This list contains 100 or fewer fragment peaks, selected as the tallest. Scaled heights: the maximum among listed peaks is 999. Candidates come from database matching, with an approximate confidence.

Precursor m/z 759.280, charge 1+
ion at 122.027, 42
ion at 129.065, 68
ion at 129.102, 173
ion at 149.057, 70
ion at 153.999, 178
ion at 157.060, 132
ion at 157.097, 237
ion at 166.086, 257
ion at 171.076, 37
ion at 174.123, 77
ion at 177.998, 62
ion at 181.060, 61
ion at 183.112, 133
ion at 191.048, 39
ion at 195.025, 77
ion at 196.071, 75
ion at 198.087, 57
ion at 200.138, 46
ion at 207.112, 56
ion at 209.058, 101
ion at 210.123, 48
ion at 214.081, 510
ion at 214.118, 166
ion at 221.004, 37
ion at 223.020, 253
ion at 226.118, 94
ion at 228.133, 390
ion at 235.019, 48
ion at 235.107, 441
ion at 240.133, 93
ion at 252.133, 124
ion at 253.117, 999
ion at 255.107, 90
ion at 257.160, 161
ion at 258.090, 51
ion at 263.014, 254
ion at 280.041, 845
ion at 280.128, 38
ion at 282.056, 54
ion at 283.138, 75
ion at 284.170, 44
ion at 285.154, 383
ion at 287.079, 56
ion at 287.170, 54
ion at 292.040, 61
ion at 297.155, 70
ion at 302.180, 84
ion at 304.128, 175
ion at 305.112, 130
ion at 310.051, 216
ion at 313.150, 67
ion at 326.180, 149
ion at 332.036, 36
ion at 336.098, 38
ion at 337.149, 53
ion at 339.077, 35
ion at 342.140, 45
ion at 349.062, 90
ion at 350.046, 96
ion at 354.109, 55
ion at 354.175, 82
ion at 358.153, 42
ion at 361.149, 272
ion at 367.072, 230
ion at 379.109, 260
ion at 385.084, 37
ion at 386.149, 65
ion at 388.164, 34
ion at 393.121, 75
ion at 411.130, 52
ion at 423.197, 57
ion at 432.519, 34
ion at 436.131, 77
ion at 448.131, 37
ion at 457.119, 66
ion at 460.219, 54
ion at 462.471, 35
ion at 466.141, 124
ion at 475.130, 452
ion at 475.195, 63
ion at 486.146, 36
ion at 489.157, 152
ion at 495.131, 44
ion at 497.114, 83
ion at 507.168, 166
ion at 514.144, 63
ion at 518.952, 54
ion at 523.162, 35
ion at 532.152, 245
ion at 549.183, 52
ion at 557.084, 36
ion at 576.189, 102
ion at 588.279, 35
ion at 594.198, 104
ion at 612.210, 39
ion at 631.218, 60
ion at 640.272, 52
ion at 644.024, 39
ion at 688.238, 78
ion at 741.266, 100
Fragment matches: {"y2": 253.117, "y2-18": 235.107, "y1": 166.086, "b6": 507.168, "b6-18": 489.157, "b7": 594.198, "b7-18": 576.189, "p-18": 741.266, "b4": 393.121, "b5-64": 386.149, "b3": 336.098}
Interpretation: MM[Oxidation]GGGGSF
P(correct): 55%
Also possible: MC[Carbamidomethyl]ASGSF - 25%; M[Oxidation]MGGGGSF - 20%
Observed mass: 758.273 Da

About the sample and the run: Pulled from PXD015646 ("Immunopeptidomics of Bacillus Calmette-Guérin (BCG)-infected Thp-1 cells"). The sample: organism: Homo sapiens infected with Mycobacterium bovis BCG; strain: THP-1; material: macrophage-like cells (PMA-differentiated); treatment: infection with BCG-GFP; extract: HLA class I-bound peptides (W6/32 immunoprecipitation); fraction: pooled odd HPLC fractions. The workflow contained no protease digestion step. The instrument was Orbitrap Fusion Lumos.